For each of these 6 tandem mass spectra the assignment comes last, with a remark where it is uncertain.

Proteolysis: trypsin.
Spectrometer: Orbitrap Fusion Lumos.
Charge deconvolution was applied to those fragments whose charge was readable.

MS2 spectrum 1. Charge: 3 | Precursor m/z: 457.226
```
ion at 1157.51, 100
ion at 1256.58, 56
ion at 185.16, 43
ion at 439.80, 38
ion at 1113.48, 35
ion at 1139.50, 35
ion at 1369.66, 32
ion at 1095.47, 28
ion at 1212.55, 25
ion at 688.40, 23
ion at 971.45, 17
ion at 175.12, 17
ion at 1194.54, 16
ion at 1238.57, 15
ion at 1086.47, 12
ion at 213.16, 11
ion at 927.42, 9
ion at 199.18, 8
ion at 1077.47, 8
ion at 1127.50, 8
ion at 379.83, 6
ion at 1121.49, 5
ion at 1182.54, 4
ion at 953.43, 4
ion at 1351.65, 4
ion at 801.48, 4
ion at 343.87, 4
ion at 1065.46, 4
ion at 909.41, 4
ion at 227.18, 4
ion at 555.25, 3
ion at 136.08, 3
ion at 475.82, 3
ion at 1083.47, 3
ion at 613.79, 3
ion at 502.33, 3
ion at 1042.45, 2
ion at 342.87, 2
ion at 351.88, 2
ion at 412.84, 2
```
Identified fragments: no ion series assigned
Call: unassigned
Measured neutral mass: 1368.656 Da

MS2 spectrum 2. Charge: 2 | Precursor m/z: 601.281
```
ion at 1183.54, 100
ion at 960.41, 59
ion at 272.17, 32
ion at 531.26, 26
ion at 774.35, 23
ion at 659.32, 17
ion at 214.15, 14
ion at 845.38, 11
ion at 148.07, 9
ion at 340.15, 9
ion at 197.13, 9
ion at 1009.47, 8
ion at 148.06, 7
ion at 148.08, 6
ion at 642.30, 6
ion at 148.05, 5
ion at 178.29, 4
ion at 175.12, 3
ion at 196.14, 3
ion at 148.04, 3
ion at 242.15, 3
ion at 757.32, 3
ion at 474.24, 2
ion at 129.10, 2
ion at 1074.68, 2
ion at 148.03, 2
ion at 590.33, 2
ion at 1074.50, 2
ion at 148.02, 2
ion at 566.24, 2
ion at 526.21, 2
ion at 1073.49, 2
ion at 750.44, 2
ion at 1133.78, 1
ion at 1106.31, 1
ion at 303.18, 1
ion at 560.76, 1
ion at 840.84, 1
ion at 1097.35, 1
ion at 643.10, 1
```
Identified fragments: 175.12: y1, 214.15: a2, 242.15: b2, 303.18: y2, 340.15: b3-NH3, 474.24: y4, 526.21: b5-NH3, 531.26: y5, 642.30: y6-NH3, 659.32: y6, 757.32: y7-NH3, 774.35: y7, 845.38: y8, 960.41: y9, 1073.49: y10
Call: QIDAN[Deamidated]QGGNQR
Reliability: 99%
Other possibilities: none
Elemental formula: C46H76N18O20
Theoretical neutral mass: 1200.5483 Da
Matched intensity: 47%
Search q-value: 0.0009
Measured neutral mass: 1200.547 Da

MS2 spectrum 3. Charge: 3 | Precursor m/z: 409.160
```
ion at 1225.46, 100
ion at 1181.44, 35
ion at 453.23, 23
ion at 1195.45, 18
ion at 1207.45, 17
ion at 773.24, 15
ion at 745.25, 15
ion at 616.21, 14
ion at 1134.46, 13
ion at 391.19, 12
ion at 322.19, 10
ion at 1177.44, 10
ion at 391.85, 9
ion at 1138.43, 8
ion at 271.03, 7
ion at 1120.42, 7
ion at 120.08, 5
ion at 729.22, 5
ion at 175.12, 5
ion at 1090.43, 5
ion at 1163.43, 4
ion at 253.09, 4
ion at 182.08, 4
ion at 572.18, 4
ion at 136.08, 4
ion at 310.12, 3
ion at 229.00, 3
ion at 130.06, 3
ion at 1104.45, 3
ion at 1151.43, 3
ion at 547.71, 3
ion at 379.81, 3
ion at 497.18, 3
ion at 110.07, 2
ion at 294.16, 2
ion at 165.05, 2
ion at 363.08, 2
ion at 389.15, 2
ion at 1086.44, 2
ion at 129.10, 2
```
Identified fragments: 120.08: imm F, 175.12: y1, 322.19: y2, 453.23: y3, 745.25: a7, 773.24: b7, 1120.42: y9-H2O, 1138.43: y9, 1225.46: precursor
Call: STC[Carbamidomethyl]TGVEMFR + a calcium ion in place of two protons (+37.947 Da) (site open)
Reliability: 40%
Other possibilities: none
Measured neutral mass: 1224.458 Da

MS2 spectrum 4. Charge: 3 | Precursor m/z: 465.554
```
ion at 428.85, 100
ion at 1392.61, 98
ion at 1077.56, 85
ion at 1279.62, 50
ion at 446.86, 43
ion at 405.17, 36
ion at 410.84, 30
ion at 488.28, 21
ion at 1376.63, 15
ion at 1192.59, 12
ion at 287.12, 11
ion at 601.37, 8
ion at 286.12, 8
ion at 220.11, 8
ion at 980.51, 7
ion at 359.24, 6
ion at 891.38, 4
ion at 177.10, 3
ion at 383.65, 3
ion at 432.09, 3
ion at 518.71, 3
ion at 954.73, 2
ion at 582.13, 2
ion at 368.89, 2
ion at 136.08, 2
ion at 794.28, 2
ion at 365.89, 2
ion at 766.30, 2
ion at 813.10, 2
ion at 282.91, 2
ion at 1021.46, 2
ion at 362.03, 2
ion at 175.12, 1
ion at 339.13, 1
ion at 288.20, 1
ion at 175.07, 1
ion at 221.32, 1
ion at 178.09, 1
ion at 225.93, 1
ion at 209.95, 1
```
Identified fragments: 175.07: a2, 175.12: y1, 288.20: y2, 359.24: y3, 488.28: y4, 582.13: b5, 601.37: y5, 794.28: b7, 980.51: y8, 1077.56: y9, 1192.59: y10, 1279.62: y11
Call: DSDPEVLLEAIR with a calcium ion in place of two protons (+37.947 Da); the site is not settled
Reliability: 90%
Other possibilities: none
Measured neutral mass: 1393.640 Da

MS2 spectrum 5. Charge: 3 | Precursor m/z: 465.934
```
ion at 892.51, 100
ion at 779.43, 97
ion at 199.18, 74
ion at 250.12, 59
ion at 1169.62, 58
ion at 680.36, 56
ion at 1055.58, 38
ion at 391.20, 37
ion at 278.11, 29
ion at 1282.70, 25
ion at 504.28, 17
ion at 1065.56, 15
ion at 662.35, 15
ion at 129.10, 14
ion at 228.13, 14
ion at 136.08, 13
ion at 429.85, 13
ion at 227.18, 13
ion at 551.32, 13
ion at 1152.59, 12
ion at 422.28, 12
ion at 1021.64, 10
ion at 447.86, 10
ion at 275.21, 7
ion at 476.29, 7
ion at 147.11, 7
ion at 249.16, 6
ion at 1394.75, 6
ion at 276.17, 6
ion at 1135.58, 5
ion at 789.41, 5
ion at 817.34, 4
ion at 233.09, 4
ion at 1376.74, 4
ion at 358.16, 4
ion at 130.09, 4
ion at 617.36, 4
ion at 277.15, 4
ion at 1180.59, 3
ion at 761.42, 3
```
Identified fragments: no ion series assigned
Call: no reliable match
Measured neutral mass: 1394.780 Da

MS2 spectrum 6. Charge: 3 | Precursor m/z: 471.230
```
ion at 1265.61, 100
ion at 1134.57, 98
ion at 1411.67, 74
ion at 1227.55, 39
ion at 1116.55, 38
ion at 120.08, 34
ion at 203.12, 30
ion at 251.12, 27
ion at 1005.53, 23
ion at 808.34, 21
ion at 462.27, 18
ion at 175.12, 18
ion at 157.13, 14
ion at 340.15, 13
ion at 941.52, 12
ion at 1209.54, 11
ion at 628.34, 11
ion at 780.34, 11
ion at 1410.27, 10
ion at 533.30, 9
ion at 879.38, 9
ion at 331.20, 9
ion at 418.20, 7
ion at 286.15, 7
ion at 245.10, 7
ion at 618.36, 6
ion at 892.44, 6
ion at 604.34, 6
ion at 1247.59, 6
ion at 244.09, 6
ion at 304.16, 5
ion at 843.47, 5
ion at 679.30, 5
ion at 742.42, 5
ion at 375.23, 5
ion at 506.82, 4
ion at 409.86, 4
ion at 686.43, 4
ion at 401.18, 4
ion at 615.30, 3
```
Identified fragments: 157.13: a2, 175.12: y1, 375.23: y3, 409.86: y11(3+), 462.27: y4, 533.30: y5, 604.34: y6, 679.30: b6, 780.34: a7, 808.34: b7, 879.38: b8, 1209.54: y11-H2O, 1227.55: y11, 1411.67: precursor
Call: AIDLIDEAASSIR + a calcium ion in place of two protons (+37.947 Da) (site open)
Reliability: 90%
Other possibilities: none
Measured neutral mass: 1410.668 Da